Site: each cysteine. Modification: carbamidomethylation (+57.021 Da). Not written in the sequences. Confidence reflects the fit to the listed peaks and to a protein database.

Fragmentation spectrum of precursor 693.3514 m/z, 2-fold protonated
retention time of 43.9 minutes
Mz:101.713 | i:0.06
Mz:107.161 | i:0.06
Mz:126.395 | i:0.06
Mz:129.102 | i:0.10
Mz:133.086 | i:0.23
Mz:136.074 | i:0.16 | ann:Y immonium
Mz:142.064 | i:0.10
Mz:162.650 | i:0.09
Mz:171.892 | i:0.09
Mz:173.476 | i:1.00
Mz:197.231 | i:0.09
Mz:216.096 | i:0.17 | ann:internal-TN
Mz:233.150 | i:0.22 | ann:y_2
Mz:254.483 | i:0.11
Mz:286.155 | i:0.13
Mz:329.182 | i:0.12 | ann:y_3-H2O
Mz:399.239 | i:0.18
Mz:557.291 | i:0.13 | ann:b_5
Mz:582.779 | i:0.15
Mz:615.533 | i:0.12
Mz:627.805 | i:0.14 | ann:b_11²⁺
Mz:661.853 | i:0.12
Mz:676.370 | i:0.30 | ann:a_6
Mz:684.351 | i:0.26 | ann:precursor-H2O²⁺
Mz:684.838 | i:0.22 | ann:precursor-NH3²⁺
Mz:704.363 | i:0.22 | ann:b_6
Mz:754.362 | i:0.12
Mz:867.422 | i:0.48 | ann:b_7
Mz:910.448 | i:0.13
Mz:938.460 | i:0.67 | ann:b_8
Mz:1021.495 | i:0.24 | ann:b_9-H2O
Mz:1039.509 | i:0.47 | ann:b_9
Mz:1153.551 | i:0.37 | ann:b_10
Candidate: KALEDFYATNTL (99%)
Mods: none | Chemical formula: C63H96N14O21 | Precursor mass error: +0.6 ppm | Cleavages seen: 7 of 11 | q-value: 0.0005 | Observed mass: 1384.688 Da | Stretches of unproven order: K1-D5

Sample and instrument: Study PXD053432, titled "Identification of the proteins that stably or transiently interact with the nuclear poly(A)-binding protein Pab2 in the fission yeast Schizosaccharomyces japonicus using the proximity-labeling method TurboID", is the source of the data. Source organism: Schizosaccharomyces japonicus. Cells lysed in RIPA buffer; biotinylated proteins captured on streptavidin beads, trypsin-digested, desalted on SOLAµ plates; label-free nanoLC-MS/MS (Easy-nLC 1200, 60-min C18 gradient) on Orbitrap Fusion; MaxQuant search. Sample conditions: material: vegetative cells; genotype: parental strain (untagged); treatment: no bait (parental control); extract: streptavidin enrichment of biotinylated proteins. Protein digestion was performed with trypsin. The instrument was Orbitrap Fusion, and the fragmentation method was HCD.